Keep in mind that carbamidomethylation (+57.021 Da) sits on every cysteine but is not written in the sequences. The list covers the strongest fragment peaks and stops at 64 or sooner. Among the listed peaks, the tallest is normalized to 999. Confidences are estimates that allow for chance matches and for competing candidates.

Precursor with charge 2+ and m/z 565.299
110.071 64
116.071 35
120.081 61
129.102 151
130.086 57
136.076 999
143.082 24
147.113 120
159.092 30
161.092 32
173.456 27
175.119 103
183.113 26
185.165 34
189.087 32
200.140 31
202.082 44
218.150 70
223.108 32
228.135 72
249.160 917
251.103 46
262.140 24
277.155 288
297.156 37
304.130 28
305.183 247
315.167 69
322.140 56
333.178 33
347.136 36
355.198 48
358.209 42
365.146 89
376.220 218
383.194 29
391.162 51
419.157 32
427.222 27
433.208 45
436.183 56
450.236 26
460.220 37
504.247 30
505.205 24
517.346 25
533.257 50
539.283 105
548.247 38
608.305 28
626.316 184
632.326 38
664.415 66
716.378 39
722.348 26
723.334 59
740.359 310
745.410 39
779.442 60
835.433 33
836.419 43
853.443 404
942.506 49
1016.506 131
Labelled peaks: 147.113: y1 | 218.150: y2 | 305.183: y3 | 376.220: y4 | 539.283: y5 | 626.316: y6 | 740.359: y7 | 853.443: y8 | 427.222: y8^2 | 1016.506: y9 | 277.155: b2 | 129.102: y1-18 | 130.086: y1-17 | 200.140: y2-18 | 358.209: y4-18 | 608.305: y6-18 | 722.348: y7-18 | 723.334: y7-17 | 835.433: y8-18 | 836.419: y8-17 | 249.160: a2 | 202.082: int(NS) | 223.108: int(SY-28) | 228.135: int(LN) | 251.103: int(SY) | 297.156: int(LNS-18) | 304.130: int(SYA-18) | 315.167: int(LNS) | 322.140: int(SYA) | 347.136: int(NSY-18) | 365.146: int(NSY) | 436.183: int(NSYA) | 136.076: immonium Y
What it could be:
  IYLNSYASAK [99%]
PTMs: none
Formula: C52H80N12O16
Theoretical neutral mass: 1128.5815 Da
Intensity explained: 80%
Bond coverage: 9 of 9
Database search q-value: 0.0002
Source protein: Cell division protein FtsA (ftsA, D5RBA7)
Observed mass: 1128.583 Da

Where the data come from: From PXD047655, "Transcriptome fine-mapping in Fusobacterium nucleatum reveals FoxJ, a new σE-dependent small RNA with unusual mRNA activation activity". The specimen is from Fusobacterium nucleatum subsp. nucleatum ATCC 23726. Conditions of this sample: strain: ATCC 23726; material: cells; genome: NZ_CP028109.1. The enzyme used for digestion was trypsin. Acquired on Orbitrap Fusion with HCD.